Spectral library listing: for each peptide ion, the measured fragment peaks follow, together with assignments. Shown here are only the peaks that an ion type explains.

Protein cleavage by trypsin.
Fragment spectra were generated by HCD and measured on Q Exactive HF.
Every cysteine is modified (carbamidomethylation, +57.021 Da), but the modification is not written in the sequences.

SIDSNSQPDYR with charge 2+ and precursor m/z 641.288
136.076 6 immonium Y
173.128 100 a2
175.071 3 internal DS-CO
175.119 12 y1
183.112 1 b2-H2O
185.092 1 internal PD-CO
201.123 18 b2
202.083 3 internal SN
203.066 4 internal DS
213.087 1 internal PD
216.098 1 internal SQ
271.103 1 internal SNS-H2O
289.115 2 internal SNS
299.100 2 internal DSN-H2O
316.150 7 b3
317.109 1 internal DSN
321.155 1 y2-NH3
338.182 42 y2
404.138 2 internal DSNS
453.207 1 y3
533.234 6 y4-NH3
550.262 22 y4
586.243 1 b6-H2O
604.262 1 b6
660.308 1 y5-H2O
661.292 2 y5-NH3
678.320 5 y5
765.351 12 y6
862.374 2 y7-NH3
879.395 7 y7
949.406 2 y8-NH3
966.426 13 y8
1063.442 2 y9-H2O
1064.425 6 y9-NH3
1081.452 29 y9
Match confidence: near certain, 99%

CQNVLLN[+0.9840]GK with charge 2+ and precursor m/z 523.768
129.102 100 y1-H2O
130.086 31 y1-NH3
133.043 41 a1
147.113 54 y1
186.124 14 y2-H2O
187.111 5 y2-NH3
204.135 43 y2
272.070 8 b2-NH3
289.097 19 b2
301.152 8 y3-H2O
319.162 49 y3
327.204 10 internal NVL
386.113 6 b3-NH3
403.140 13 b3
414.236 6 y4-H2O
432.247 23 y4
502.209 8 b4
545.333 17 y5
644.401 6 y6
758.441 16 y7
Match confidence: near certain, 99%

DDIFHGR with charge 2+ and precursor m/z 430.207
120.081 68 immonium F
157.110 3 y1-H2O
158.092 8 y1-NH3
175.119 38 y1
195.089 4 internal HG
201.123 16 internal DI-CO
203.066 15 a2
215.113 3 y2-NH3
229.118 3 internal DI
231.061 23 b2
232.140 48 y2
257.139 4 internal FH-CO
258.638 4 y4^2+
285.134 15 internal FH
316.150 3 a3
344.145 5 b3
352.173 10 y3-NH3
369.200 60 y3
499.241 8 y4-NH3
516.268 100 y4
629.352 18 y5
744.376 3 y6
Match confidence: near certain, 99%